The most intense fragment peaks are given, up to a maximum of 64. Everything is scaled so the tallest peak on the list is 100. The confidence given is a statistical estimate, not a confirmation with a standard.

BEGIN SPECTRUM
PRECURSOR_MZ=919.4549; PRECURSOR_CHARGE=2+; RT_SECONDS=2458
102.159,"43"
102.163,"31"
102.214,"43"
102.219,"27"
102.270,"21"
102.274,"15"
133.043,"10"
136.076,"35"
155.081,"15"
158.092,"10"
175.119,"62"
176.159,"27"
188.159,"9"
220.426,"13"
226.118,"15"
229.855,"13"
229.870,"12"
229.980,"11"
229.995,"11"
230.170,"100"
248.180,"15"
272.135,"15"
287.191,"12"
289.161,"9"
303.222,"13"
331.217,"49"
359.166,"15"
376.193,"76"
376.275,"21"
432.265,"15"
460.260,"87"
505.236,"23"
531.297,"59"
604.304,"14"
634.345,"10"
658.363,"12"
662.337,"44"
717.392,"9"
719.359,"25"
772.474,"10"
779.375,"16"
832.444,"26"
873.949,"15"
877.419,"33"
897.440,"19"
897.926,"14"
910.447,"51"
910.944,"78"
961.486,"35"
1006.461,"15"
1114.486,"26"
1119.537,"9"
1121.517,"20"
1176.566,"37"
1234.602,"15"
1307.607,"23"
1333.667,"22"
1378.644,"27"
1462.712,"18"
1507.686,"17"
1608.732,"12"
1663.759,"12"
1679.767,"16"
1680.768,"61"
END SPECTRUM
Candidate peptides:
1. [+229.1629]-TEAMGLEC[+57.0215]LVESNR (prob. 0.99)
Mods: a TMT 6/10/11-plex tag on the N-terminus and carbamidomethylation on C8
Theoretical neutral mass: 1836.8913 Da
Precursor mass error: +2.2 ppm
Backbone bonds with an ion: 13 of 13
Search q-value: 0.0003
Ions assigned: immonium C(cam) (133.04); y1-NH3+ (158.09); y1+ (175.12); cleaved tag (230.17); y2-NH3+ (272.14); y2+ (289.16); a1+ (303.22); b1+ (331.22); y3-NH3+ (359.17); y3+ (376.19); a2+ (432.27); b2+ (460.26); y4+ (505.24); b3+ (531.30); y5+ (604.30); a4+ (634.35); b4+ (662.34); y6+ (717.39); b5+ (719.36); b6+ (832.44); y7+ (877.42); p-H2O++ (910.45); p-NH3++ (910.94); b7+ (961.49); y8+ (1006.46); y9+ (1119.54); b8+ (1121.52); y10+ (1176.57); b9+ (1234.60); y11+ (1307.61); b10+ (1333.67); y12+ (1378.64); b11+ (1462.71); y13+ (1507.69)

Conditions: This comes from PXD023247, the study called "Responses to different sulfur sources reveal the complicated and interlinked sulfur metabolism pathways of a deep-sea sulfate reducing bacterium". The biological source of the sample is Oceanidesulfovibrio marinus. Sample conditions: run type: fraction series; strain: CS1; material: cells. Digestion was done with trypsin. Measured on Q Exactive Plus (HCD).